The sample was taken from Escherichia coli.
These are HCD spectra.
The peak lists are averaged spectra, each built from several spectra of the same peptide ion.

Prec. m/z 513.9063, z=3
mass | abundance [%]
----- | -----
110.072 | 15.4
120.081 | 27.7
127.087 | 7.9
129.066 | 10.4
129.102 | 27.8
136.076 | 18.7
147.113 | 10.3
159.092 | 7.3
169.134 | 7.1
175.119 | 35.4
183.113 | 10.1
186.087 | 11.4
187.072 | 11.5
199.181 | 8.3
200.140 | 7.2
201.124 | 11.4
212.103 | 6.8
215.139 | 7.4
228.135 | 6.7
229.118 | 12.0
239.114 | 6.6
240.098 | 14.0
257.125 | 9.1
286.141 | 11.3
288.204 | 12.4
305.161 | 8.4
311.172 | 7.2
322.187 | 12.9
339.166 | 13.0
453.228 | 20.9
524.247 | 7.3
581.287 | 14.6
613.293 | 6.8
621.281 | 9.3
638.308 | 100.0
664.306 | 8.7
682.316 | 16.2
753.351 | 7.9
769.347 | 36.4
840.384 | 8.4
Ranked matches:
* QQVEGASAMGQMFR	99%
Modified residues: none
Elemental formula: C63H102N20O21S2
Theoretical neutral mass: 1538.6970 Da
Cleavages seen: 9 of 13
Order not shown by the fragments: V3-A6
Fragment matches:
120.081	F immonium
129.066	GA internal
175.119	y1
186.087	GQ internal
187.072	EG internal
200.140	QV-28 internal
201.124	VE-28 internal
228.135	QV internal
229.118	VE internal
239.114	b2-18
240.098	b2-17
257.125	b2
286.141	VEG internal
305.161	y2-17
322.187	y2
339.166	b3-17
453.228	y3
524.247	b5-18
581.287	y4
613.293	b6
621.281	y5-17
638.308	y5
682.316	b7-18
753.351	b8-18
769.347	y6
840.384	y7